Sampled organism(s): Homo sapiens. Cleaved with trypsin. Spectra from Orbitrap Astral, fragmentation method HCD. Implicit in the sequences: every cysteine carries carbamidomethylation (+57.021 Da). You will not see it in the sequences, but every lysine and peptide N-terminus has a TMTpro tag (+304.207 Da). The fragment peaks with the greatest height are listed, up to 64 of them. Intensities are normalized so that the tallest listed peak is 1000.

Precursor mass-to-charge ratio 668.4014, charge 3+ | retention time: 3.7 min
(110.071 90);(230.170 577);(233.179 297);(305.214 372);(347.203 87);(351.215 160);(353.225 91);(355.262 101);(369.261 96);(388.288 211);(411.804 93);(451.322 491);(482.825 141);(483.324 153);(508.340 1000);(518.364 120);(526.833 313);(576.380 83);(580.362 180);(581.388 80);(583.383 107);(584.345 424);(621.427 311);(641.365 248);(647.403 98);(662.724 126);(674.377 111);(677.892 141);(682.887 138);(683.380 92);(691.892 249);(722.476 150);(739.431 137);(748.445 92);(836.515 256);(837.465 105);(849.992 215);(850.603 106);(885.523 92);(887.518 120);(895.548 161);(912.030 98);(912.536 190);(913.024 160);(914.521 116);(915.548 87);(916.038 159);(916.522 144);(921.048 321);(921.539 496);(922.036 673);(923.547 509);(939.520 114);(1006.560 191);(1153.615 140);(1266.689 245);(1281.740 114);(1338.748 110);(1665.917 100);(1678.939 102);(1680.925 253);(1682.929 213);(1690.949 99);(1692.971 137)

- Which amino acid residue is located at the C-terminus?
  Lysine (K)

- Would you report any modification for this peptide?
  Negative.

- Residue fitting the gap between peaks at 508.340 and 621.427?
  The separation is 113.087, consistent with leucine or isoleucine (L/I) at residue mass 113.084.

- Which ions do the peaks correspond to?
  508.340 is y2, 451.322 is y1, 584.345 is b5^2, 305.214 is whole tag, 526.833 is b4^2, 621.427 is y3, 836.515 is y5, 691.892 is b7^2, 641.365 is b6^2, 1266.689 is y9, 722.476 is y4, 1153.615 is y8, 682.887 is b7-H2O^2, 739.431 is b8-H2O^2, 662.724 is p-NH3^3, 1281.740 is b6, 850.603 is b2, 369.261 is b1^2, 683.380 is b7-NH3^2, 748.445 is b8^2, 353.225 is y4-NH3^2

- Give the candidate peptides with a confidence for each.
  KLSDDNTIGK
Match confidence: 99%

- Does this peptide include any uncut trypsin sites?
  1 missed: after K1.

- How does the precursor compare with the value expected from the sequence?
  -2.8 ppm, based on a calculated m/z of 668.4033.